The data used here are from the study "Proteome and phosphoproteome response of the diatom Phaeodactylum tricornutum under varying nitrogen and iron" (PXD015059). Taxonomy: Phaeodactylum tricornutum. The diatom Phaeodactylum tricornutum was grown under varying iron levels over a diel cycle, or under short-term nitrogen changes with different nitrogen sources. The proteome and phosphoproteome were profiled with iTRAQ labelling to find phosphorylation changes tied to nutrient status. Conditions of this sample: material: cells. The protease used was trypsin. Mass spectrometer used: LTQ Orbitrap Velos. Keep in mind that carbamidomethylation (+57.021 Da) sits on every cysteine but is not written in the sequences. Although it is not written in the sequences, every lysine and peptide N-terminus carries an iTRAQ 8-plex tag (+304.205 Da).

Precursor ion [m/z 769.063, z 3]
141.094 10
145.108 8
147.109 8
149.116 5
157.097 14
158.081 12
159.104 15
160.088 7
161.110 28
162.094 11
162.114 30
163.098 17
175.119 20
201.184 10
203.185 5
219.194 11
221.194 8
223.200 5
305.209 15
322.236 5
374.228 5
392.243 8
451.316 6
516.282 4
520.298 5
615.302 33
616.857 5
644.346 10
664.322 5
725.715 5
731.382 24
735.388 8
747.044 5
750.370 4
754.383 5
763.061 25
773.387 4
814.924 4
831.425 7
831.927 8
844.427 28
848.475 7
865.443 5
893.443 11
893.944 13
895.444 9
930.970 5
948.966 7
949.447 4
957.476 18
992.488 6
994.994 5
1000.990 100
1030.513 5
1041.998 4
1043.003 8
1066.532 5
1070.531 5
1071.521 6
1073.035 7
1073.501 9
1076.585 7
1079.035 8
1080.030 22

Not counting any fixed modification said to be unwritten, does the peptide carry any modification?
No modifications to list.

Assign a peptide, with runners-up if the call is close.
SQGTGILDRNDAEQAQAAR [99%]

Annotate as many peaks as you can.
- y1, 175.119
- whole tag, 305.209
- b1, 392.243
- y5, 516.282
- b2, 520.298
- y11++, 615.302
- b9++, 616.857
- y6, 644.346
- b11++, 731.382
- b5, 735.388
- p-H2O+++, 763.061
- y7, 773.387
- b13++, 831.425
- b13++ M+1, 831.927
- y8, 844.427
- b6, 848.475
- y17++, 893.443
- y17++ M+1, 893.944
- b14++, 895.444
- b15++, 930.970
- y18-NH3++, 948.966
- y18++, 957.476
- b16++, 994.994
- b17++, 1030.513
- y10, 1073.501
- b8, 1076.585

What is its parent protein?
Class II aldolase/adducin N-terminal domain-containing protein (PTTT1_LOCUS17284, A0A8J9S3D9), residues 74 to 92.

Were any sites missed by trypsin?
1 missed, following R9.